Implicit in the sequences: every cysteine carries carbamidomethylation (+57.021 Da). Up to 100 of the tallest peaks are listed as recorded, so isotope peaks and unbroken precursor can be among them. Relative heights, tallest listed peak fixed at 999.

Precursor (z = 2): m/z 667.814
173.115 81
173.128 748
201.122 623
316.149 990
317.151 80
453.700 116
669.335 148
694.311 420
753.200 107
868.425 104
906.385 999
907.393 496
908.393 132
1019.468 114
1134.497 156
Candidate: SLDLPDEENFR
P(correct): 90%
Other contenders: nothing close
Calculated mass: 1333.6150 Da; Intensity explained: 92%; Bonds covered: 4 of 10; Measured neutral mass: 1333.613 Da; Order not shown by the fragments: S1-L2, P5-D6, E7-R11
Marked peaks: 906.385 y7, 316.149 b3, 173.128 a2, 201.122 b2, 907.393 y7 isotope, 694.311 y5, 1134.497 y9, 908.393 y7 2nd isotope, 453.700 y7^2, 1019.468 y8, 317.151 b3 isotope

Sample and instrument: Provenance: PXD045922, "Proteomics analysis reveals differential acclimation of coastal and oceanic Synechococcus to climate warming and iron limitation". Conditions of this sample: organism: Synechococcus sp; material: cells; medium: Aquil synthetic seawater. Proteins were proteolysed with trypsin. The spectra were recorded on Q Exactive.